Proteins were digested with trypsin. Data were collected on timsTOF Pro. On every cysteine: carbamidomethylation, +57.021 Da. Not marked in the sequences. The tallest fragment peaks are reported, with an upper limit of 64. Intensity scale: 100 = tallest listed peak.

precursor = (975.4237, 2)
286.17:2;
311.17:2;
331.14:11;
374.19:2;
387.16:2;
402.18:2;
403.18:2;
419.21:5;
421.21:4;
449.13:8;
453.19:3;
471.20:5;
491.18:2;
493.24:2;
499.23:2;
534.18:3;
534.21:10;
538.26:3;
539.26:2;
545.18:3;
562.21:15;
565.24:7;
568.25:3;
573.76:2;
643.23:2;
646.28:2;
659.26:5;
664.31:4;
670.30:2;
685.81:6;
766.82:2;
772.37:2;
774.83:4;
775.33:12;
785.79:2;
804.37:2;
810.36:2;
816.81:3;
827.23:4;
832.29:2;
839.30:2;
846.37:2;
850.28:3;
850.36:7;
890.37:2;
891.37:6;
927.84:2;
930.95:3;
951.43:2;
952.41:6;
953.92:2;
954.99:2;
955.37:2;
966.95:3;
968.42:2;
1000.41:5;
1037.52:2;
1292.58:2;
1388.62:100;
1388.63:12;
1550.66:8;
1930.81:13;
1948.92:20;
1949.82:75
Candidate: GICACPPGWTGEVCTER
Confidence: very high
PTMs: only the fixed ones
Calculated monoisotopic mass: 1948.8230 Da
Mass error: +5.1 ppm
Matched intensity: 39%
Cleavages seen: 9 of 16
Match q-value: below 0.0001
Order not fixed by the main ion series: G1-I2, P7-W9, G11-E12, C14-R17
Peaks accounted for: 565.24 (y4+); 664.31 (y5+); 850.36 (y7+); 951.43 (y8+); 646.28 (y11++); 1388.63 (y12+); 774.83 (y13++); 810.36 (y14++); 890.37 (y15++); 331.14 (b3+); 402.18 (b4+); 562.21 (b5+); 659.26 (b6+); 775.33 (y6-H2O+); 685.81 (y12-H2O++); 1949.82 (precursor+); 499.23 (int PGWTG); 539.26 (int PPGWT)